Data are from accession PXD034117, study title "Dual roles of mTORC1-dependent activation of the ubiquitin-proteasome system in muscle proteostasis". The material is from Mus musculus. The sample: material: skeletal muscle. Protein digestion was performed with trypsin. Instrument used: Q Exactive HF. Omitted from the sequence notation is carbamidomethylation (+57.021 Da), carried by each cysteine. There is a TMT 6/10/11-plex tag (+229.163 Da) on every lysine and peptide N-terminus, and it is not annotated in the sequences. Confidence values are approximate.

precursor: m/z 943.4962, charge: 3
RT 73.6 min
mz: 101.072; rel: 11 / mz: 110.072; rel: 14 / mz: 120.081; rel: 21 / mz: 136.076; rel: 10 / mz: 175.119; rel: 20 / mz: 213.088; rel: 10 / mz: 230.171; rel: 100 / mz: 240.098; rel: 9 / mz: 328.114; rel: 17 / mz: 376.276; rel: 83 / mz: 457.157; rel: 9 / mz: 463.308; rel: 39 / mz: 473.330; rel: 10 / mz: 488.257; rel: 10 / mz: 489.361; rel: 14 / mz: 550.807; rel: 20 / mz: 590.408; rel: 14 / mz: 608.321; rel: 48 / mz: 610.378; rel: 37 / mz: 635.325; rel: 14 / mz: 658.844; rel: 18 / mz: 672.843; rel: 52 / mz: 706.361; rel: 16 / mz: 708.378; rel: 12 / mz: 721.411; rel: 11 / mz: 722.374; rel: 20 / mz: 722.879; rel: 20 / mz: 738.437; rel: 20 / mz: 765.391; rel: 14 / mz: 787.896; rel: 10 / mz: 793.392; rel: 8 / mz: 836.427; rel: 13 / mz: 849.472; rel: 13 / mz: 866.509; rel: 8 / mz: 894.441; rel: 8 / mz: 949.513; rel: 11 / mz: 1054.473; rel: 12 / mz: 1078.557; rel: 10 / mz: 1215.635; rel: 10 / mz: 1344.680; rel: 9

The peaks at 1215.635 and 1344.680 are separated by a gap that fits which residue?
For a gap of 129.045, the match is glutamate (E), with residue mass 129.043.

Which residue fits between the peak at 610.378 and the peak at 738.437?
Taking the difference yields 128.059, in agreement with glutamine (Q), residue mass 128.059.

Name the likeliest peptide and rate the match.
QRFPLGGDDEVMSSTLQQFSK
Estimated confidence: high, 99%

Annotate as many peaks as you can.
y1 = 376.28 | y2 = 463.31 | y3 = 610.38 | y4 = 738.44 | b8++ = 550.81 | b9 = 1215.64 | b9++ = 608.32 | b10 = 1344.68 | b10++ = 672.84 | b11++ = 722.37 | b12++ = 787.90 | y4-NH3 = 721.41 | y5-NH3 = 849.47 | imm. Q = 101.07 | imm. F = 120.08 | tag ion = 230.17 | b11++ isotope = 722.88

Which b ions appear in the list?
b8, b9, b10, b11 and b12.

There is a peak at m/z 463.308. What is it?
m/z 463.308, ion y2, the last 2 residues (SK), charge 1+.

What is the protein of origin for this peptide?
DCC-interacting protein 13-alpha (Appl1, Q8K3H0), residues 71 to 91 (shared; other genes: 1).